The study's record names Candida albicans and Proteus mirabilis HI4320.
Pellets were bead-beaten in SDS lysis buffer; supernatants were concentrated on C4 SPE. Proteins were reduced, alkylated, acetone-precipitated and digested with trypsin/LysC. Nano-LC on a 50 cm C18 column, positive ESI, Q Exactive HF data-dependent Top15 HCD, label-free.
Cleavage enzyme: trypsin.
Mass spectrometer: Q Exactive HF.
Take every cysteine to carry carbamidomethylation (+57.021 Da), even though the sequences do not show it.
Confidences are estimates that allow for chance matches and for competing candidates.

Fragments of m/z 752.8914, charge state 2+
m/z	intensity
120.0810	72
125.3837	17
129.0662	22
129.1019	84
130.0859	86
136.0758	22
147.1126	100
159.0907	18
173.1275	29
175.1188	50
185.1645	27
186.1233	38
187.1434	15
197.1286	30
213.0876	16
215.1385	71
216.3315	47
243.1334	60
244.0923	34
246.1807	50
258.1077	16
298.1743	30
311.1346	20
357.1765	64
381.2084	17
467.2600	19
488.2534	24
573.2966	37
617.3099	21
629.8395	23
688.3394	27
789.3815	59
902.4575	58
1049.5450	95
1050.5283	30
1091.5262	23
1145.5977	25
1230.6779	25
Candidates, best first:
1. IENVFLTAEQANR (0.99)
Modifications: none
Calculated monoisotopic mass: 1503.7682 Da
Error: +0.1 ppm
Cleavages seen: 10 of 12
Protein: Aspartate carbamoyltransferase regulatory chain (pyrI, B4F2M1)
Precursor neutral mass: 1503.768 Da
Residues whose order the peaks leave open: I1-E2, A11-N12
Interpreted peaks: 175.1188 [y1]; 488.2534 [y4]; 617.3099 [y5]; 688.3394 [y6]; 789.3815 [y7]; 902.4575 [y8]; 1049.5450 [y9]; 243.1334 [b2]; 357.1765 [b3]; 1145.5977 [b10]; 215.1385 [a2]; 244.0923 [internal EN]; 258.1077 [internal EQ]; 120.0810 [imm F]